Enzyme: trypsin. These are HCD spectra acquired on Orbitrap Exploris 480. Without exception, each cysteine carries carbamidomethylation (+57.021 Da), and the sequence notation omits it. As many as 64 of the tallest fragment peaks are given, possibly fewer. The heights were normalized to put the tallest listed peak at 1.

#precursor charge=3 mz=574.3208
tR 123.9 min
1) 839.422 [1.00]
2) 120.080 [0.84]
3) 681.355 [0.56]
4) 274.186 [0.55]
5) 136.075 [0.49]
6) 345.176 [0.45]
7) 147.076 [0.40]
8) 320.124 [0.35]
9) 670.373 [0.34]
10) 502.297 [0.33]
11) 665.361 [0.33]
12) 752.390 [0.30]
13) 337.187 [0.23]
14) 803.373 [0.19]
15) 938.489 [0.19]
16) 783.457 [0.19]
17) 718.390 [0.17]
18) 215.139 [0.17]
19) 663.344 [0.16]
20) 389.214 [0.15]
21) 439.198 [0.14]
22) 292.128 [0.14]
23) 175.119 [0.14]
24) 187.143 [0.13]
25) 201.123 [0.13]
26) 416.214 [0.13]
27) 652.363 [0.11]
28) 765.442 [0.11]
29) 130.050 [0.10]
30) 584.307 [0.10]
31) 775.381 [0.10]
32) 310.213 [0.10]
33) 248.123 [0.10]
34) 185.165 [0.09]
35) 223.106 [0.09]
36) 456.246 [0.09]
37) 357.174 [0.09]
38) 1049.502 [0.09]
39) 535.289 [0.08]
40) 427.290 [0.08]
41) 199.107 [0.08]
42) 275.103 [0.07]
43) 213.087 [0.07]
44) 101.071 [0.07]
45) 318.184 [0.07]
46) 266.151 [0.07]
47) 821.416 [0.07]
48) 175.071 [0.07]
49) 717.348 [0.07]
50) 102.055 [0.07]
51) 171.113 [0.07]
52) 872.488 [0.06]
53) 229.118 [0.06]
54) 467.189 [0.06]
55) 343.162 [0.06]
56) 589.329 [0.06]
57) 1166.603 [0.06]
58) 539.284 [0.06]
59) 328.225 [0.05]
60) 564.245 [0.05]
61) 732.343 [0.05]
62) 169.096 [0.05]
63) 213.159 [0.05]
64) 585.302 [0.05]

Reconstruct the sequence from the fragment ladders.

The precursor, m/z 574.3208 with charge state 3+, has neutral mass 1719.941 Da.

y series | from C-terminus | start H2O + H+ (19.018):
y1 175.119: +156.101 = R
y2 274.186: +99.067 = V
y3 389.214: +115.028 = D
y4 502.297: +113.083 = L/I
y5 665.361: +163.064 = Y
y6 752.390: +87.029 = S
y7 839.422: +87.032 = S
y8 938.489: +99.067 = V
y10 1166.603: +228.114 = maybe D + L/I, or E + V; order not shown
The gap from the last y ion to the whole peptide (MH+) is 554.34, which corresponds to a gap (residues unknown)

The b-ion series, read from the N-terminus, with a start of 1.007 (one proton):
b2 215.139: +214.132 = maybe L/I + T; order not shown
b3 328.225: +113.086 = L/I
b4 427.290: +99.065 = V
b6 670.373: +243.083 = maybe D + Q, or E + N, or G + W; order not shown
b7 783.457: +113.084 = L/I

b 427.290 plus y 1166.603 differs from the neutral mass plus two protons by 128.06 = Q
b 670.373 plus y 1166.603 differs from the neutral mass plus two protons by 115.02 = D

So far the sequence reads <214.132>LVQDLVSSYLDVR, with masses in place of the unread parts. Read L as L or I.

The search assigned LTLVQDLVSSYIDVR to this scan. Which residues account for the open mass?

Gap 214.132 -> LT (214.132)
Its calculated mass is 1719.941 Da, and the precursor gives 1719.941.

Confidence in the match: 0.99
What each peak is: 101.071: imm Q, 136.075: imm Y, 147.076: internal SS-CO, 175.071: internal SS, 175.119: y1, 185.165: internal LV-CO, 187.143: a2, 201.123: internal DL-CO, 213.159: internal LV, 215.139: b2, 229.118: internal DL, 274.186: y2, 310.213: b3-H2O, 328.225: b3, 343.162: internal VQD, 357.174: internal QDL, 389.214: y3, 427.290: b4, 456.246: internal LVQD, 502.297: y4, 652.363: b6-H2O, 665.361: y5, 670.373: b6, 752.390: y6, 765.442: b7-H2O, 783.457: b7, 821.416: y7-H2O, 839.422: y7, 938.489: y8, 1166.603: y10